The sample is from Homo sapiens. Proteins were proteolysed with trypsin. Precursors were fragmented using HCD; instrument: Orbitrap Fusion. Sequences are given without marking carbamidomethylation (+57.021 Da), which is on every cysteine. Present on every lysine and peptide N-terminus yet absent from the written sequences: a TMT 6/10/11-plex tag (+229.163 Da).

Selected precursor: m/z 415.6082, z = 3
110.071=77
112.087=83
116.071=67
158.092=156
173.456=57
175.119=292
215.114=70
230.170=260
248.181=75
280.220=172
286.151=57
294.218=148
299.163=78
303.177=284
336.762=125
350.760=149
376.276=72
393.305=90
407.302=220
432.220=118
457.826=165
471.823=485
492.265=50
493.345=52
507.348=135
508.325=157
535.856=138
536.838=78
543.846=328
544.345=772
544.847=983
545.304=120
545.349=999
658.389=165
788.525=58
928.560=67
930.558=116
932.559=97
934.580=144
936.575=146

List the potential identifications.
KLLEAGR, probability 0.99

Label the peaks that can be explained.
[(112.087, "Imm-R-NH3"), (158.092, "y1-NH3"), (175.119, "y1"), (215.114, "y2-NH3"), (230.170, "intact tag"), (286.151, "y3-NH3"), (294.218, "b1++"), (303.177, "y3"), (350.760, "b2++"), (407.302, "b3++"), (432.220, "y4"), (471.823, "b4++"), (535.856, "b6++"), (545.304, "y5"), (658.389, "y6")]

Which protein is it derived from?
Outer dynein arm-docking complex subunit 4 (ODAD4, Q96NG3), residues 599 to 605.

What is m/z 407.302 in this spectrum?
The ion b3++ gives the peak at m/z 407.302; it corresponds to the first 3 residues (KLL), charge 2+.

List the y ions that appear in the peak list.
y1, y3, y4, y5 and y6.